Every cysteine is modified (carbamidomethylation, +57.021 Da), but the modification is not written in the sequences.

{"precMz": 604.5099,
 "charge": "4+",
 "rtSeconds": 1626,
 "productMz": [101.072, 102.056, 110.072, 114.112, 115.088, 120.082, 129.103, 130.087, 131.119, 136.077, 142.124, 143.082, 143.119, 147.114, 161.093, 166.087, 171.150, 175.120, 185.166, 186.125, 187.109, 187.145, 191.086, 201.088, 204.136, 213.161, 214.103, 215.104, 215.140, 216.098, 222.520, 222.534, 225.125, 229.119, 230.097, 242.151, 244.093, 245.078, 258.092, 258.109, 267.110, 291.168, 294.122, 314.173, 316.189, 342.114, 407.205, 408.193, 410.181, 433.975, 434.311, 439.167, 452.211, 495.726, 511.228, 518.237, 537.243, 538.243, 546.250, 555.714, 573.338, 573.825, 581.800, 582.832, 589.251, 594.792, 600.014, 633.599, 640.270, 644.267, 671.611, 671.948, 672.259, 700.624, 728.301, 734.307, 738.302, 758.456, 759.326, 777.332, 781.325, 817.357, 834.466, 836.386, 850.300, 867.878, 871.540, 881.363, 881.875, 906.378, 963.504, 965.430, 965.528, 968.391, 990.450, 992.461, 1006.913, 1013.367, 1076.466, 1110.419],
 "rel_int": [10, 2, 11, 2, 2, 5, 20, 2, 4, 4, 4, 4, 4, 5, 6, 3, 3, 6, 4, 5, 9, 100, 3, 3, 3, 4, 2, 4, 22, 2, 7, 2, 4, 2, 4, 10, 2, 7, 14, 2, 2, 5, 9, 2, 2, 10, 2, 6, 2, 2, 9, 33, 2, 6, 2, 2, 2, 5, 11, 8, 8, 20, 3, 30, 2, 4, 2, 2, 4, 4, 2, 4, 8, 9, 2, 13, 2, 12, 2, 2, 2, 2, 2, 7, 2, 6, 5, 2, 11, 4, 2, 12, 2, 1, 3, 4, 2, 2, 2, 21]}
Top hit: TLTSGGHAEHEGKPYCNHPCY
Certainty: 0.99
Lower-ranked matches: -
Chemical formula: C102H147N31O34S2
Calculated monoisotopic mass: 2414.0168 Da
Share of listed intensity explained: 40%
From protein: Cysteine-rich protein 1 (CRIP1, P50238)
Residues: 37-57
Species: Homo sapiens
Matched peaks: 102.056: immonium E, 110.072: immonium H, 136.077: immonium Y, 187.145: a2, 215.140: b2, 316.189: b3, 342.114: y2, 439.167: y3, 555.714: y8^2+, 600.014: prec-H2O^4+, 633.599: y15^3+, 671.611: y17^3+, 671.948: y17^3+ M+1, 672.259: internal-PYCNH, 700.624: y18^3+, 734.307: y19^3+, 781.325: y12^2+, 850.300: y6, 881.363: y14^2+, 1006.913: y17^2+, 1013.367: y7, 1110.419: y8

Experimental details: The sample was taken from Homo sapiens. The sample: material: kidney tissue; method: LC-MS/MS, Q Exactive HF. Fragmentation was done with HCD.